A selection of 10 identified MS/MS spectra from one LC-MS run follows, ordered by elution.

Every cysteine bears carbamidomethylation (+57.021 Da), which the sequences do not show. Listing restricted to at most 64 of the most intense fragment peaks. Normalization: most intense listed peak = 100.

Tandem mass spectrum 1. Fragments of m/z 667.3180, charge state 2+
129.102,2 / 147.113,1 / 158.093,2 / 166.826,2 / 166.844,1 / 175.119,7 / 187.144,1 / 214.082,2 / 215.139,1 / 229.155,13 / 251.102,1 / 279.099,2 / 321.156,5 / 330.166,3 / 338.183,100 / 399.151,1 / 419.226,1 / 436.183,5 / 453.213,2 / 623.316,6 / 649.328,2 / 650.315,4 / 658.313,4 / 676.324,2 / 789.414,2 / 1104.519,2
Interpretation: QTADELEQSGQK - strong
Chemical formula: C53H88N16O24 | Calculated mass: 1332.6157 Da | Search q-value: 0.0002 | From protein: RRP12-like protein (rrp12, Q4KMF4) | Location: 596-607 | Taxon: Danio rerio | Order not fixed by the main ion series: Q1-T2, A3-E5, E7-Q8, S9-Q11
Identified fragments: y1-18 at 129.102, y1 at 147.113, b4-17 at 399.151, y4 at 419.226, b6 at 658.313, y6 at 676.324, y7 at 789.414, y10 at 1104.519

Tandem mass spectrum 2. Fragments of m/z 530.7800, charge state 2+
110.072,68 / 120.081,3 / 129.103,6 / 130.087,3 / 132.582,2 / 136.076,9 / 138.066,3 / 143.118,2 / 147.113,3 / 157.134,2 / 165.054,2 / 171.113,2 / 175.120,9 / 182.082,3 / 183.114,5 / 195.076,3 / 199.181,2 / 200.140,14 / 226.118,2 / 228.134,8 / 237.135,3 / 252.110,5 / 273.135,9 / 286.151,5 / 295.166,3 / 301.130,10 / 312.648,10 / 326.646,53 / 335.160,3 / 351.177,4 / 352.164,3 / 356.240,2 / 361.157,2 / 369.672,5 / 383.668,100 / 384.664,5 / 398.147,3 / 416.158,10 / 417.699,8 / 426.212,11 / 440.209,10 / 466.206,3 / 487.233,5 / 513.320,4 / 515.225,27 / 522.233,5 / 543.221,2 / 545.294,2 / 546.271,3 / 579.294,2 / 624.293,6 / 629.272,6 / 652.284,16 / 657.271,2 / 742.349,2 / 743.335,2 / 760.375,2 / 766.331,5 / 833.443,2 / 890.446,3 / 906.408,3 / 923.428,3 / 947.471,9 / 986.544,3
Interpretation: LGGDESLLEK - strong
Chemical formula: C45H77N11O18 | Calculated mass: 1059.5448 Da | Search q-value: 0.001 | From protein: Protein phosphatase 6, regulatory subunit 2a (ppp6r2a, Q5RGI5) | Location: 96-105 | Taxon: Danio rerio | Order not fixed by the main ion series: D4-E9
Identified fragments: y1-18 at 129.103, y1-17 at 130.087, a2 at 143.118, y1 at 147.113, b2 at 171.113, a3 at 200.140, b3 at 228.134, y8 at 890.446, y9 at 947.471

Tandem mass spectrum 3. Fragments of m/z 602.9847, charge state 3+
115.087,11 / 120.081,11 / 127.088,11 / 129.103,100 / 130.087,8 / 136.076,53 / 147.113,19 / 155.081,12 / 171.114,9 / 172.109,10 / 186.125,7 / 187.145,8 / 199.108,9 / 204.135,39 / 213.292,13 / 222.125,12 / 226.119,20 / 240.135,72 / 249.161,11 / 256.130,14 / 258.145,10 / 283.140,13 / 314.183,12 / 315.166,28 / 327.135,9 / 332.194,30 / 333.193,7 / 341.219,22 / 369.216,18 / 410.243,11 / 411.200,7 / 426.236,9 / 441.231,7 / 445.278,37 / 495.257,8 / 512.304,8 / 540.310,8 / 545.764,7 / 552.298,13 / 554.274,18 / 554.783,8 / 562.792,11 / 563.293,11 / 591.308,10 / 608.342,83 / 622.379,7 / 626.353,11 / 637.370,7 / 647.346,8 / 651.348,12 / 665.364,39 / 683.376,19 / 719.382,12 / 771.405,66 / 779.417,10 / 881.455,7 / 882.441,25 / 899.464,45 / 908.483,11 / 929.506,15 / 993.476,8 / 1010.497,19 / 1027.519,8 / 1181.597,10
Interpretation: EKPTGLGPQQYYLQGK - very strong
Chemical formula: C82H127N21O25 | Calculated mass: 1805.9312 Da | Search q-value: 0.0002 | From protein: Amine oxidase (aoc2, A0A8M1N4I9) | Location: 294-309 | Taxon: Danio rerio | Order not fixed by the main ion series: E1-K2, P3-L6
Identified fragments: GP-28 internal at 127.088, y1-18 at 129.103, y1-17 at 130.087, immonium Y at 136.076, y1 at 147.113, GP internal at 155.081, GL internal at 171.114, y2-18 at 186.125, PT internal at 199.108, y2 at 204.135, PQ internal at 226.119, b2-18 at 240.135, PTG internal at 256.130, b2 at 258.145, GPQ internal at 283.140, y3-18 at 314.183, y3-17 at 315.166, YY internal at 327.135, y3 at 332.194, PTGL internal at 369.216, GPQQ internal at 411.200, PTGLG internal at 426.236, y4 at 445.278, b5-18 at 495.257, y9-17^2 at 554.274, y9^2 at 562.792, y9^2 M+1 at 563.293, y10^2 at 591.308, y5 at 608.342, b6 at 626.353, b7-18 at 665.364, b7 at 683.376, y6 at 771.405, y7-17 at 882.441, y7 at 899.464, b9 at 908.483, y8-17 at 1010.497, y8 at 1027.519, y10 at 1181.597

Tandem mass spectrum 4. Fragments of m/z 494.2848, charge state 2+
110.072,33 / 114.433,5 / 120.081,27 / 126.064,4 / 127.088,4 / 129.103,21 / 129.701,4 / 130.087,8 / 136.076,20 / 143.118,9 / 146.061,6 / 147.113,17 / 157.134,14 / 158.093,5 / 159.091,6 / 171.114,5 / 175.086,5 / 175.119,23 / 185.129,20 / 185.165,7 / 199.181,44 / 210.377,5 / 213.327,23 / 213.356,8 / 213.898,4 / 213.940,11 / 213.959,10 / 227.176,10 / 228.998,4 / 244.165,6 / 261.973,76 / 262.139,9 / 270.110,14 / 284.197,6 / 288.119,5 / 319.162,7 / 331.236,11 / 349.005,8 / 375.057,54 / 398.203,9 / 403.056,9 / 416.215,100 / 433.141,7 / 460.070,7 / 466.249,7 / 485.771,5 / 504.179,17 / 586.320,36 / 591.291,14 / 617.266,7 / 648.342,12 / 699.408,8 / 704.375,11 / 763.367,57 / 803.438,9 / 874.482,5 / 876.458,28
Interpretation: IAVLGSNWK - strong
Chemical formula: C46H74N12O12 | Calculated mass: 986.5549 Da | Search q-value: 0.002 | From protein: SEC14-like lipid-binding 7 (sec14l7, A0A0R4IAC3) | Location: 231-239 | Taxon: Danio rerio | Order not fixed by the main ion series: G5-W8
Identified fragments: y1-18 at 129.103, y1-17 at 130.087, y1 at 147.113, a2 at 157.134, immonium W at 159.091, b2 at 185.129, b3 at 284.197, parent-17^2 at 485.771, y5 at 591.291, y6 at 704.375, y7 at 803.438, y8 at 874.482
Further peaks fit a co-eluting peptide: ILDAMDAIK, 2+, precursor 495.27. Ions: b2 at 227.176, y3 at 331.236, y6 at 648.342, y7 at 763.367, y8 at 876.458

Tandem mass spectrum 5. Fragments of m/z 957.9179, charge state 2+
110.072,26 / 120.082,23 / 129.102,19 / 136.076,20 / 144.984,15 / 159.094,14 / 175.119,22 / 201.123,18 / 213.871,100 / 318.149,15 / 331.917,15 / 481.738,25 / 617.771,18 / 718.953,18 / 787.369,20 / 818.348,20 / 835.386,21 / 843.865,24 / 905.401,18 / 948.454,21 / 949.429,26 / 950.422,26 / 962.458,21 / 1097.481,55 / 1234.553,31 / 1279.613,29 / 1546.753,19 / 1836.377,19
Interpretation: DLGYTMHFDTSSGQAER - strong
Chemical formula: C80H119N23O30S | Calculated mass: 1913.8214 Da | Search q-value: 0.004 | From protein: Meprin A, alpha (PABA peptide hydrolase), tandem duplicate 1 isoform X1 (mep1a.1, A0AC58I2X8) | Location: 298-314 | Taxon: Danio rerio | Order not fixed by the main ion series: D1-L2, G3-M6, T10-E16
Identified fragments: immonium H at 110.072, immonium F at 120.082, immonium Y at 136.076, y1 at 175.119, a2 at 201.123, y11^2 at 617.771, b7 at 818.348, y8 at 835.386, y15^2 at 843.865, y9 at 950.422, y10 at 1097.481, y11 at 1234.553

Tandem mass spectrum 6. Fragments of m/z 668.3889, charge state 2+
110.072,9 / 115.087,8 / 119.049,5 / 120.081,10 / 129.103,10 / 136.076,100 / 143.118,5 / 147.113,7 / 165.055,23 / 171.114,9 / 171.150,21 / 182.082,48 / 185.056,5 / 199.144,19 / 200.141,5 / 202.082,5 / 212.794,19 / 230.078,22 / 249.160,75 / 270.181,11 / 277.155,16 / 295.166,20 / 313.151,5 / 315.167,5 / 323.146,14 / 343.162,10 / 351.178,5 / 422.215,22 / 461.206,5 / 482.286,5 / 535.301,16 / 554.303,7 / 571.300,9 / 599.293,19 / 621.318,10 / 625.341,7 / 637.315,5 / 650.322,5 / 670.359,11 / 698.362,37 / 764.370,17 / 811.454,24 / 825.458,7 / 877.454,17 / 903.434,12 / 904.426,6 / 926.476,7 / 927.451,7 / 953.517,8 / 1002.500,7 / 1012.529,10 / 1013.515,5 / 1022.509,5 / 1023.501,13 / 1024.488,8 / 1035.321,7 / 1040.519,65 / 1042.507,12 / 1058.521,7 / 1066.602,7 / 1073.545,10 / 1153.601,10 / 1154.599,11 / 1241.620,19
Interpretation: AVVLQTLEGHLR - strong
Chemical formula: C59H102N18O17 | Calculated mass: 1334.7670 Da | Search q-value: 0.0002 | From protein: Flotillin (flot2b, Q6PFT0) | Location: 101-112 | Taxon: Danio rerio | Order not fixed by the main ion series: A1-V2, T6-E8, G9-R12
Identified fragments: immonium H at 110.072, a2 at 143.118, b2 at 171.114, b3 at 270.181, y4 at 482.286, y7 at 825.458, y8 at 953.517, y9 at 1066.602

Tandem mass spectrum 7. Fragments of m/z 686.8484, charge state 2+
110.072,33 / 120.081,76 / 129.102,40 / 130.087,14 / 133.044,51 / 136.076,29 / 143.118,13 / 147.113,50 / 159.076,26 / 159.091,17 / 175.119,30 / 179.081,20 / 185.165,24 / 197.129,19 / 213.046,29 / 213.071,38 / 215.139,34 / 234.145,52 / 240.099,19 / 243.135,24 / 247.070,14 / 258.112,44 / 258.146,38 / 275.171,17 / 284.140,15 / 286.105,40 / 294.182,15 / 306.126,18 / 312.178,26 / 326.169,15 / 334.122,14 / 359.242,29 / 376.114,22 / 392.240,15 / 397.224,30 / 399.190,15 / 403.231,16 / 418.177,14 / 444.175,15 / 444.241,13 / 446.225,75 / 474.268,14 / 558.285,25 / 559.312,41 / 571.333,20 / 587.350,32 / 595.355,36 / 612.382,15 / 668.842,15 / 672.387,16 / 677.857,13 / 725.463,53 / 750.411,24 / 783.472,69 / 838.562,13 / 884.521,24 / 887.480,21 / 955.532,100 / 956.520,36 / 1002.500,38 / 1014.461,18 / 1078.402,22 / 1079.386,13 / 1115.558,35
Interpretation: TGVCPWILPDSK - very strong
Chemical formula: C62H97N15O18S | Calculated mass: 1371.6857 Da | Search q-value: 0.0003 | From protein: S-adenosylmethionine synthase (mat2al, Q1RLT0) | Location: 165-176 | Taxon: Danio rerio | Order not fixed by the main ion series: T1-G2, P5-W6, P9-D10
Identified fragments: y1-18 at 129.102, y1-17 at 130.087, immonium C(cam) at 133.044, y1 at 147.113, b2 at 159.076, immonium W at 159.091, y2 at 234.145, b3 at 258.146, LPD internal at 326.169, PWI internal at 397.224, b4 at 418.177, y4 at 446.225, y9^2 at 558.285, y5 at 559.312, y6 at 672.387, y8 at 955.532, y9 at 1115.558

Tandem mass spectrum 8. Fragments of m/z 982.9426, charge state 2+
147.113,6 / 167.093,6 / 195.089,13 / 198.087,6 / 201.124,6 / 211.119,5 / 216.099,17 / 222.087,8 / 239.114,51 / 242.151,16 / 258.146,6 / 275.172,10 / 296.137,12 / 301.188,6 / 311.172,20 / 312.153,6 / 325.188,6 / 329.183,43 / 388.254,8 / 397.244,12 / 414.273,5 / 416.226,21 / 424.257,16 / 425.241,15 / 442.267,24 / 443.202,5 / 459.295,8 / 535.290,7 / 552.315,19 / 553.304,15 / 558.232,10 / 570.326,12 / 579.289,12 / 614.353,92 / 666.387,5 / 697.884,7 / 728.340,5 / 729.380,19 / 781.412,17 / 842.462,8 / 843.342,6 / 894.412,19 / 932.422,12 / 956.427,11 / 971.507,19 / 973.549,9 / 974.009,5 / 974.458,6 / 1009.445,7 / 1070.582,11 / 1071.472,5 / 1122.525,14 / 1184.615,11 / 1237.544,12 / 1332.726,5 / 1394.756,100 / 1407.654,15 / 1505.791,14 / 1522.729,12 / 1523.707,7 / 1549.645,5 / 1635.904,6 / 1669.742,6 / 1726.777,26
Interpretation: THGFDGLDLDWEYPGSR - very strong
Chemical formula: C88H121N23O29 | Calculated mass: 1963.8701 Da | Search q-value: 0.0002 | Order not fixed by the main ion series: G6-L7, W11-E12, P14-R17
Identified fragments: a2 at 211.119, b2 at 239.114, b3 at 296.137, y4 at 416.226, b4 at 443.202, b5 at 558.232, y5 at 579.289, b7 at 728.340, y7 at 894.412, y16^2 at 932.422, y8 at 1009.445, b10 at 1071.472, y9 at 1122.525, y10 at 1237.544, y12 at 1407.654, b13 at 1549.645, y14 at 1669.742, y15 at 1726.777

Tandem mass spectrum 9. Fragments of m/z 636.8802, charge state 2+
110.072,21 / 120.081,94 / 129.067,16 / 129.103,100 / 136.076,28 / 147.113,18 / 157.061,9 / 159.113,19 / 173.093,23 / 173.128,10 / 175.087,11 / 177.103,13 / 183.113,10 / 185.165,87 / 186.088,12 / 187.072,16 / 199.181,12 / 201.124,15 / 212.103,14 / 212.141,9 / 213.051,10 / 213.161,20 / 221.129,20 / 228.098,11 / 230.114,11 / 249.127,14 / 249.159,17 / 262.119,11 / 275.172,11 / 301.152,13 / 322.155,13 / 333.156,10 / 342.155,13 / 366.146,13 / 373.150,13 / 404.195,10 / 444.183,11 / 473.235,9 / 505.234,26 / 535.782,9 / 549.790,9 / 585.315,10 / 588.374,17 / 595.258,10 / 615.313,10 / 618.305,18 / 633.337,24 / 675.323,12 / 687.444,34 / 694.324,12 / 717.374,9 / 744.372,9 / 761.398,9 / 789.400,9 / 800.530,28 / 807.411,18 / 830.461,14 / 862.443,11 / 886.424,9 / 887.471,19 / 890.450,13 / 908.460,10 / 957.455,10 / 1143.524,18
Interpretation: SSANLLVSLIQK - strong
Chemical formula: C56H101N15O18 | Calculated mass: 1271.7449 Da | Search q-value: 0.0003 | From protein: Uncharacterized protein isoform X1 (zgc:136872, A0AC58HNJ4) | Location: 402-413 | Taxon: Danio rerio | Order not fixed by the main ion series: S1-L5, S8-I10
Identified fragments: y1-18 at 129.103, y1 at 147.113, b2-18 at 157.061, b3-18 at 228.098, y2 at 275.172, b5 at 473.235, y5 at 588.374, y6 at 687.444, y7 at 800.530

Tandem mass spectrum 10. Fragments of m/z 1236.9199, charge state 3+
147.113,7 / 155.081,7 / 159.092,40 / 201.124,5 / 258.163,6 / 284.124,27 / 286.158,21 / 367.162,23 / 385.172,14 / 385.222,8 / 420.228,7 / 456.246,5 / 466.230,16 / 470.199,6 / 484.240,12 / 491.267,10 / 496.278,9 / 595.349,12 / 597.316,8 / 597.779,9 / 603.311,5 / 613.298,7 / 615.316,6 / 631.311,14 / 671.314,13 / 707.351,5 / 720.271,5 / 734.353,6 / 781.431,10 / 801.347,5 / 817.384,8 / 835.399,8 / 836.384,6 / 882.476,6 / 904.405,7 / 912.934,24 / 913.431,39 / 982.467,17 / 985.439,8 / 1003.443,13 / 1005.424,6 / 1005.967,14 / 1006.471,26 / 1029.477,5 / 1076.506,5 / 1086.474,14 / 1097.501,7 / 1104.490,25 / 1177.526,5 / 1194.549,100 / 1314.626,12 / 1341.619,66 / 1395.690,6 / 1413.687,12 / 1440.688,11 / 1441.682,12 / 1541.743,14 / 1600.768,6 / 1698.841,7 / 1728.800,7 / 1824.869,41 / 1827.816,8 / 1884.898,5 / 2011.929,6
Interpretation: VWVTESDGETPLVGEVWPGETVFPDFTNEACIK - very strong
Chemical formula: C168H246N38O55S | Calculated mass: 3707.7341 Da | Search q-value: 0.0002 | From protein: Sucrase-isomaltase, intestinal (si, A0AC58HWA7) | Location: 439-471 | Taxon: Danio rerio | Order not fixed by the main ion series: V1-W2, T4-E5, S6-D7, G8-E9, P11-L12, G14-V16, P18-E20, N28-E29, C31-I32
Identified fragments: y1 at 147.113, PG internal at 155.081, immonium W at 159.092, VT internal at 201.124, a2 at 258.163, PGE internal at 284.124, b2 at 286.158, GETP internal at 385.172, b3 at 385.222, y3 at 420.228, PGETV internal at 484.240, y4 at 491.267, PLVGE internal at 496.278, PLVGEV internal at 595.349, y10^2 at 597.779, b5 at 615.316, PGETVF internal at 631.311, y11^2 at 671.314, y6 at 734.353, b7 at 817.384, y7 at 835.399, y16-17^2 at 904.405, y16^2 at 912.934, y16^2 M+1 at 913.431, y8 at 982.467, b9-18 at 985.439, b9 at 1003.443, y17^2 at 1005.967, y17^2 M+1 at 1006.471, b10-18 at 1086.474, y9 at 1097.501, b10 at 1104.490, y10-17 at 1177.526, y10 at 1194.549, b12 at 1314.626, y11 at 1341.619, b13-18 at 1395.690, b13 at 1413.687, y12 at 1440.688, y12 M+1 at 1441.682, y13 at 1541.743, b16 at 1698.841, y16 at 1824.869, b17 at 1884.898

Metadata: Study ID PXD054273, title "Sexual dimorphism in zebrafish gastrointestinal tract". Derived from Danio rerio. Enzyme used for proteolysis: trypsin. Peptides were fragmented with HCD and the spectra were recorded on Q Exactive HF.